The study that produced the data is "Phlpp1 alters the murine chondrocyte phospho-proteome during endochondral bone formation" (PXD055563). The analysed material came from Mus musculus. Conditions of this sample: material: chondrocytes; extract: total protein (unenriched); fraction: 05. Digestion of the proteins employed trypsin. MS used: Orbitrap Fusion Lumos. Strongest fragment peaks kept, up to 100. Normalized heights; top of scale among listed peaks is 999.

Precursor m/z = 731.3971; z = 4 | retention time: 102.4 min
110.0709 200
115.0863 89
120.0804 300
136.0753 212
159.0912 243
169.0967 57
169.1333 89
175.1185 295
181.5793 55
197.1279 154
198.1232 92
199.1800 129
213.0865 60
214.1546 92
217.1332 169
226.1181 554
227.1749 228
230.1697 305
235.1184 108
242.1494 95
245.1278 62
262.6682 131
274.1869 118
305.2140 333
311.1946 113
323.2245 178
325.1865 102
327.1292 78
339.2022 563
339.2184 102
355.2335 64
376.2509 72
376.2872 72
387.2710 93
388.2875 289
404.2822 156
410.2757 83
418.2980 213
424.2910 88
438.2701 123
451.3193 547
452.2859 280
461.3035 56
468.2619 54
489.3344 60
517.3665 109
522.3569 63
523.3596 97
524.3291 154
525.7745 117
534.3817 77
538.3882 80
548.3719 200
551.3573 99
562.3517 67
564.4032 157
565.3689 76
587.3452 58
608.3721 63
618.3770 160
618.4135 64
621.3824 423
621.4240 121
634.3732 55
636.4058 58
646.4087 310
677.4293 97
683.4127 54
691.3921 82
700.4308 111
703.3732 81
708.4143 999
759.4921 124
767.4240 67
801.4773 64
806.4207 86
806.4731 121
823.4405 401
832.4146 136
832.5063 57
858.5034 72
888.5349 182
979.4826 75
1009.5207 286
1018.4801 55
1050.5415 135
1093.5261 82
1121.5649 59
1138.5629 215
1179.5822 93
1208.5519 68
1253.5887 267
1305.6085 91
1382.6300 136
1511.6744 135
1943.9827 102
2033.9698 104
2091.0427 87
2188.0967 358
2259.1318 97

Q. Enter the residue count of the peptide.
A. 22 residues in total.

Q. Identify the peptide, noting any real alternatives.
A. VPQLLIAPFK[+304.2071]EEDEWDSPHIVR
Confidence: 0.99

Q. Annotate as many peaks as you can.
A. y1 175.1185; y2 274.1869; y3 387.2710; y4 524.3291; y4 2+ 262.6682; y5 621.3824; y5 2+ 311.1946; y6 708.4143; y7 823.4405; y8 1009.5207; y9 1138.5629; y10 1253.5887; y11 1382.6300; y12 1511.6744; y13 1943.9827; y14 2091.0427; y15 2188.0967; y16 2259.1318; b2 197.1279; b3 325.1865; b4 438.2701; b5 551.3573; y6-NH3 691.3921; y7-NH3 806.4207; y16-NH3 2+ 1121.5649; a2 169.1333; a4 410.2757; a5 523.3596; int PQL 339.2022; int QLL 355.2335; int PQLL 452.2859; int PQLLI 565.3689; int PQLLIA 636.4058; int PFK[+304.2071] 677.4293; int PFK[+304.2071]E 806.4731; int PFK[+304.2071]EED 1050.5415; imm. H 110.0709; imm. F 120.0804; imm. W 159.0912; cleaved tag 305.2140